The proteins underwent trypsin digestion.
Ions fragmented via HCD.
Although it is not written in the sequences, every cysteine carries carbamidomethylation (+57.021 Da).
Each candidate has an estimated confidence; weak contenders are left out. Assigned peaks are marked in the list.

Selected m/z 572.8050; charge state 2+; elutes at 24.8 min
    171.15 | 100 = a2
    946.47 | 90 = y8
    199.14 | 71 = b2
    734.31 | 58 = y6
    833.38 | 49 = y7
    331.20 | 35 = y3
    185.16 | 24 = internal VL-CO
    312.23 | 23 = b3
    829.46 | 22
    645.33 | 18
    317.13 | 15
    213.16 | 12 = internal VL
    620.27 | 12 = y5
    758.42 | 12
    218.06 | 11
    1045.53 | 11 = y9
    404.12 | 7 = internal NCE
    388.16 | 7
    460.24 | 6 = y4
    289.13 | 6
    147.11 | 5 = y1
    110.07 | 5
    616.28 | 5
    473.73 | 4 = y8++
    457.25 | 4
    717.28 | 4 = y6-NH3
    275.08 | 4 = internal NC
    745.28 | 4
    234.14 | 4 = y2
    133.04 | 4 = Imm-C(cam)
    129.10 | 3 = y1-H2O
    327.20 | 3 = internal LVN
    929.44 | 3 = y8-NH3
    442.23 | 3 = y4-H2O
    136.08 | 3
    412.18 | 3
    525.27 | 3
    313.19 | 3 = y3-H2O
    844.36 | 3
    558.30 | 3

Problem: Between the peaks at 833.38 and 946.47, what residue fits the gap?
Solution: The residue mass of leucine or isoleucine (L/I) is 113.08, which matches the gap of 113.09.

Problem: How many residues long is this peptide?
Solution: Number of residues: 10.

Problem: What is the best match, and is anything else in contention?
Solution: {"VVLVNCEPSK": 0.99}
Probable co-eluting peptide: CGVALSTPGGAR [z=2] - 218.06 = b2, 317.13 = b3, 388.16 = b4, 457.25 = y5, 645.33 = y7, 758.42 = y8, 829.46 = y9